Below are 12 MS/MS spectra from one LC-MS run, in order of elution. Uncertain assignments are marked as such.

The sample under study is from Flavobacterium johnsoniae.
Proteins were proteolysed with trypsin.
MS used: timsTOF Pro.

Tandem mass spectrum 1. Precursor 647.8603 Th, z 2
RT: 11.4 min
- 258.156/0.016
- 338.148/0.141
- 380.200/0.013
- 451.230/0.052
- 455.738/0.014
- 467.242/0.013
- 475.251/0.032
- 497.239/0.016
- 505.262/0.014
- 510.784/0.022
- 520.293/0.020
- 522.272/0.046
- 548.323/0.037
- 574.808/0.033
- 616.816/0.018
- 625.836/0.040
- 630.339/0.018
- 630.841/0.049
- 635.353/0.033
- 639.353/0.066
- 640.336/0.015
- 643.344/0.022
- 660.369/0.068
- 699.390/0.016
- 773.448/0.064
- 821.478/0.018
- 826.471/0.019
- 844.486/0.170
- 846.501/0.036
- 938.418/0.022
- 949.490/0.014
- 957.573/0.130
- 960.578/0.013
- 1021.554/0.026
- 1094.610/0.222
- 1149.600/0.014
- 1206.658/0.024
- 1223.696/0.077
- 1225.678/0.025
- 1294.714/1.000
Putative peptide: AEHIAIK(+57.02)EAQK
Probability: 0.75
Other possibilities: another sequence or form - 0.25
Peak annotations: parent at 1294.714, y9 at 1094.610, y7 at 844.486, b3 at 338.148, y8 at 957.573, y10 at 1223.696, y5 at 660.369, parent-17^2 at 639.353, y6 at 773.448, b4 at 451.230, b5 at 522.272, b10^2 at 574.808, b6 at 635.353, y4 at 475.251, y10-17 at 1206.658, y5-17 at 643.344, b9^2 at 510.784, y7-18 at 826.471

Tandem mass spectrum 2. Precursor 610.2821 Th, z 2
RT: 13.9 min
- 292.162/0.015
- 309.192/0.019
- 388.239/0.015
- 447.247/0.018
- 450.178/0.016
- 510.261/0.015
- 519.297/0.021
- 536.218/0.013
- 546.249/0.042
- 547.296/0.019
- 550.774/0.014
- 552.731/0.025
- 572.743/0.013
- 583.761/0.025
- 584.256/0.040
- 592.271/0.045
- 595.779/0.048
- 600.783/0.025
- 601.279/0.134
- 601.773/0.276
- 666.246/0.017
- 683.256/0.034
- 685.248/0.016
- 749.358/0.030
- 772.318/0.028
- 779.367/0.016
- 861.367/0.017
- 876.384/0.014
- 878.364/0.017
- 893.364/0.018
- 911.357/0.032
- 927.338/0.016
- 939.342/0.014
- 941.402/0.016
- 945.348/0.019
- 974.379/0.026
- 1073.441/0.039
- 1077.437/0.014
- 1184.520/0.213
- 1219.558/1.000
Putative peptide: KYNIDDSNVK with an aluminium ion in place of three protons (+23.958 Da); the site is not settled
Probability: 0.35
Other possibilities: another sequence or form - 0.65
Peak annotations: parent at 1219.558, parent-17^2 at 601.773, parent-18^2 at 601.279, b9 at 1073.441, y6-18 at 683.256, y8-17 at 911.357, b8 at 974.379, b4 at 519.297, b2 at 292.162

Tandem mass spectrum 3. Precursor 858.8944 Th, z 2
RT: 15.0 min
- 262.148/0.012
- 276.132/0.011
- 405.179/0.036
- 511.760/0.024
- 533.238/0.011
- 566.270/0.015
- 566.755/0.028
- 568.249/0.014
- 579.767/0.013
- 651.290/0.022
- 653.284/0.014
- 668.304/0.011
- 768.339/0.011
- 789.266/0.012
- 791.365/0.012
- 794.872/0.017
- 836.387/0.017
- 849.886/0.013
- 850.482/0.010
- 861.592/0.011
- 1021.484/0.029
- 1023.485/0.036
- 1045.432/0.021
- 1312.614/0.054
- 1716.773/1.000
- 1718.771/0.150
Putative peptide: GAFEYQGQK(+57.02)C(+57.02)SAASR
Probability: 0.70
Other possibilities: another sequence or form - 0.30
Peak annotations: parent at 1716.773, y11 at 1312.614, b4 at 405.179, y9 at 1021.484, y10-17^2 at 566.755, y6 at 651.290, y13^2 at 794.872, y10-18^2 at 566.270, b5 at 568.249, parent-18^2 at 849.886, y2 at 262.148, b3 at 276.132

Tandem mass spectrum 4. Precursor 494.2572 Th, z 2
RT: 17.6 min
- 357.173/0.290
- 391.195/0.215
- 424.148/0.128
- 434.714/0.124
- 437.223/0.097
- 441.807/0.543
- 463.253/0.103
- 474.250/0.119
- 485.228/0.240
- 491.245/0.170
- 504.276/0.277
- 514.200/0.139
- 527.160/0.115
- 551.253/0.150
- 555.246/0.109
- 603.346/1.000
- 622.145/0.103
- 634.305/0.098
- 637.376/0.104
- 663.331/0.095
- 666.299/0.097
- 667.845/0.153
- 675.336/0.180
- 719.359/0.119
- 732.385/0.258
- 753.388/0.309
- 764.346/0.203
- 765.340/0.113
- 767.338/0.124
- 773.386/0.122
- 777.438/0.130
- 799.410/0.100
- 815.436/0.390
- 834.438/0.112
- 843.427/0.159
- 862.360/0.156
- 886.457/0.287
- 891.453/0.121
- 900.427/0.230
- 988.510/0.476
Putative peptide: TAT(-18.01)EVITDR
Probability: 0.90
Other possibilities: n/a
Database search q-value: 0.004
Peak annotations: y5 at 603.346, y7 at 815.436, y8 at 886.457, y4 at 504.276, y6 at 732.385, y3 at 391.195

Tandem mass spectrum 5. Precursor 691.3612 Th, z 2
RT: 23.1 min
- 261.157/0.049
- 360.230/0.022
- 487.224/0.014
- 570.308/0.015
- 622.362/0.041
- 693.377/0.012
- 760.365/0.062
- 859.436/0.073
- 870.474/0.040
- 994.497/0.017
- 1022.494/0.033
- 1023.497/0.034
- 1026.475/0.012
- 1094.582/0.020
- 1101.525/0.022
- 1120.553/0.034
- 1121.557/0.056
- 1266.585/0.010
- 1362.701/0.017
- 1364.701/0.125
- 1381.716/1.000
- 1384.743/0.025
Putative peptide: PIRDYDVYVNK
Probability: 0.85
Other possibilities: another sequence or form - 0.15
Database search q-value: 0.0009
Peak annotations: parent at 1381.716, b7 at 859.436, b6 at 760.365, b9 at 1121.557, y2 at 261.157, y5 at 622.362, b8 M+1 at 1023.497, b8 at 1022.494, y3 at 360.230

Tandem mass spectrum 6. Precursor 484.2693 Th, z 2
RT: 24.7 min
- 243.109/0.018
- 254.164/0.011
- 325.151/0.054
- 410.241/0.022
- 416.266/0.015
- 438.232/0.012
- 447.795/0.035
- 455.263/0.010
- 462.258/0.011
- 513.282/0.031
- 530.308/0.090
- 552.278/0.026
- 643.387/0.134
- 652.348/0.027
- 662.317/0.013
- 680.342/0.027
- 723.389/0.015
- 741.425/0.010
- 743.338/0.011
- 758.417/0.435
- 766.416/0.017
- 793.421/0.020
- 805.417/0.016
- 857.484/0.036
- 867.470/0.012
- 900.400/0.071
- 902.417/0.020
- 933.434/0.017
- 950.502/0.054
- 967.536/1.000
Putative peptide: no peptide assigned

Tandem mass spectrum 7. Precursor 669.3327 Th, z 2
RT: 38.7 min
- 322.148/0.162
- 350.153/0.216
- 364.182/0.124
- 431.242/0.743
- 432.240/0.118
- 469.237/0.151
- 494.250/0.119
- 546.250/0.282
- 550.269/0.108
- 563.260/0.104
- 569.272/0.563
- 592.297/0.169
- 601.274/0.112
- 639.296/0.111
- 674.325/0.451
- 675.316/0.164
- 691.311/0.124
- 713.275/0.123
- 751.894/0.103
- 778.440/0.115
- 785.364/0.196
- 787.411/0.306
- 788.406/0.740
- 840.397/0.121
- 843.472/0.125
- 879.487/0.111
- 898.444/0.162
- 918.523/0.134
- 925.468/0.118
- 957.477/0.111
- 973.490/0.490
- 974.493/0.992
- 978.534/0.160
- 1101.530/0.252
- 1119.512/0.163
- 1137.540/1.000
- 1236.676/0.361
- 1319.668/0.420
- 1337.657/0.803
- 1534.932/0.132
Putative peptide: TVYWLQ(+0.98)DFHK
Probability: 0.95
Other possibilities: n/a
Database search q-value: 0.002
Peak annotations: y8 at 1137.540, parent at 1337.657, y3 at 431.242, y6 at 788.406, y8^2 at 569.272, y5 at 675.316, y8-18 at 1119.512, b3 at 364.182, b4 at 550.269

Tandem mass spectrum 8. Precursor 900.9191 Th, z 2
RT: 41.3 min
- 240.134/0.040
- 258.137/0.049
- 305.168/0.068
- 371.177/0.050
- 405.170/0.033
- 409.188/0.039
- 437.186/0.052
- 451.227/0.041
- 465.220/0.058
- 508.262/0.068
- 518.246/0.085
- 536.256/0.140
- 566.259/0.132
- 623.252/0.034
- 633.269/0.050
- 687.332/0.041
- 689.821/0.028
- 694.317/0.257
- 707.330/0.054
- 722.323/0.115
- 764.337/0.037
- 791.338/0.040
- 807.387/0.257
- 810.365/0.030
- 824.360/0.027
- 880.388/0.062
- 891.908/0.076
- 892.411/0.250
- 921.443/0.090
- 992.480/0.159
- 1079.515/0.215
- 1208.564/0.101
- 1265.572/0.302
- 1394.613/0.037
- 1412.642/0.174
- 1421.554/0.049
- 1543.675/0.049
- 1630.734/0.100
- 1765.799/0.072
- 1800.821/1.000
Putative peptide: VASMFGESANLQDFER
Probability: 0.99
Other possibilities: n/a
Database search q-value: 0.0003
Peak annotations: parent at 1800.821, y11 at 1265.572, y6 at 807.387, y5 at 694.317, parent-17^2 at 892.411, y9 at 1079.515, y12 at 1412.642, y8 at 992.480, b5 at 536.256, y4 at 566.259, b7 at 722.323, y10 at 1208.564, y14 at 1630.734, y7 at 921.443, b5-18 at 518.246, parent-18^2 at 891.908, a5 at 508.262, b9 at 880.388, int(ASMF) at 437.186, b4-18 at 371.177, y13 at 1543.675, y3 at 451.227, b8-18 at 791.338, b3-18 at 240.134, y12-18 at 1394.613

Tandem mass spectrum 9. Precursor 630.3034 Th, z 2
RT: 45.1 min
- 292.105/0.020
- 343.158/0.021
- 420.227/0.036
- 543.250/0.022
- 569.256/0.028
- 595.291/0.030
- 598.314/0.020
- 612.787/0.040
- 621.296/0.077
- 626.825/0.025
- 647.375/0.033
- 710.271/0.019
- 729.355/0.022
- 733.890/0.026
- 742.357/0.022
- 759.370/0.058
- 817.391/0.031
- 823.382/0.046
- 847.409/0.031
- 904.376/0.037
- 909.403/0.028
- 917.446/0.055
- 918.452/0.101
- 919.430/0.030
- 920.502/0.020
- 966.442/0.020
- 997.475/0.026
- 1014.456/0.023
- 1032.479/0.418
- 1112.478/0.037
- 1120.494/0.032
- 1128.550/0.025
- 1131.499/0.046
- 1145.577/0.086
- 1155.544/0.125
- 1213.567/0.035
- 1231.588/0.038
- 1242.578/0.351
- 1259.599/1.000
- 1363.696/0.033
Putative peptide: no reliable match

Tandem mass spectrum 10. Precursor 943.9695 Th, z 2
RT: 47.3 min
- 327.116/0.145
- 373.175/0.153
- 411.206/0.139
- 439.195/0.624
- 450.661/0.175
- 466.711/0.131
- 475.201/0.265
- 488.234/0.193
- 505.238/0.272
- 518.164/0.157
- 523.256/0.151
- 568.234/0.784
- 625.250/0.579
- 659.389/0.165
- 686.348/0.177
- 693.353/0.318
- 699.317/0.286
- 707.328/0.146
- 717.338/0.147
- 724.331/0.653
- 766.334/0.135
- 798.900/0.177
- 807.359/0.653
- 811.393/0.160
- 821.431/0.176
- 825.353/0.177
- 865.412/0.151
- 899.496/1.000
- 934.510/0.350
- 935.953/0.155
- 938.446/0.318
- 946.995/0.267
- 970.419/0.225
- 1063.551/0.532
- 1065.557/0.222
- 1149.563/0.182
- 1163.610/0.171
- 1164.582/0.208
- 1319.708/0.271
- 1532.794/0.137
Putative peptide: N(-17.03)NGGIEGVTYPILADTNR
Probability: 0.20
Other possibilities: NN(-17.03)GGIEGVTYPILADTNR - 0.20; another sequence or form - 0.60
The doubt is over which residue is modified.
Peak annotations under the best match: y8 at 899.496, b6 at 568.234, b8 at 724.331, b9-18 at 807.359, b5 at 439.195, b7 at 625.250, y4 at 505.238, y12 at 1319.708, b10-18 at 970.419, y10 at 1163.610

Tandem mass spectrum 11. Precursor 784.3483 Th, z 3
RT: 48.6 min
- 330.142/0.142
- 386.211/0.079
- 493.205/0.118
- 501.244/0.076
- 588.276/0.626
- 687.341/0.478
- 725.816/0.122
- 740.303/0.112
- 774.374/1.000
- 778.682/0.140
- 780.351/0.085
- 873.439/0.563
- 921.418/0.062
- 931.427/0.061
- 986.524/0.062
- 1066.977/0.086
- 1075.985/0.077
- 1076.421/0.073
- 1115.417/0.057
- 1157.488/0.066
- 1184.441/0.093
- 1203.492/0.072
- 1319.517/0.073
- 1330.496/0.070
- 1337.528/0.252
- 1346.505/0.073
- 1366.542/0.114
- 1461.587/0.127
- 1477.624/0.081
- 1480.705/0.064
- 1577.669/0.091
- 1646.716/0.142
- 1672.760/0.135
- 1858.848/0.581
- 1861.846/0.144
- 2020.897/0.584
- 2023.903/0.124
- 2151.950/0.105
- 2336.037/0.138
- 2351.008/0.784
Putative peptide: unknown

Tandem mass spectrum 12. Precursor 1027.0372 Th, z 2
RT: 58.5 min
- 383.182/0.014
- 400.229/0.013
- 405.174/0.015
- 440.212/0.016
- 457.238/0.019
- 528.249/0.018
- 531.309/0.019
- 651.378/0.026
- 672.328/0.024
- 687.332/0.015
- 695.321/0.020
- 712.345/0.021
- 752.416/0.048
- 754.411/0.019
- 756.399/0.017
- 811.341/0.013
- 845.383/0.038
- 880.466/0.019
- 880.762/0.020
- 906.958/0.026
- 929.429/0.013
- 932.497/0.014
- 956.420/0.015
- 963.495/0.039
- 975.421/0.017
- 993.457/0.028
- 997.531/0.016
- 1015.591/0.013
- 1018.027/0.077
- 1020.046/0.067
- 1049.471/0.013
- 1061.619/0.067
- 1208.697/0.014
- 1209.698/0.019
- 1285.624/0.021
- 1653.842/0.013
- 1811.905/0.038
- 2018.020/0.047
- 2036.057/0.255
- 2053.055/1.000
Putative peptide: QLGTGSWDFPLVTEYVIK
Probability: 0.90
Other possibilities: n/a
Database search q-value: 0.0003
Peak annotations: parent at 2053.055, parent-18^2 at 1018.027, y9 at 1061.619, y6 at 752.416, y16 at 1811.905, b8 at 845.383, y5 at 651.378, b7-18 at 712.345, y9^2 at 531.309, y10 M+1 at 1209.698, b5 at 457.238, b9-17 at 975.421, b5-17 at 440.212, y10 at 1208.697, y14 at 1653.842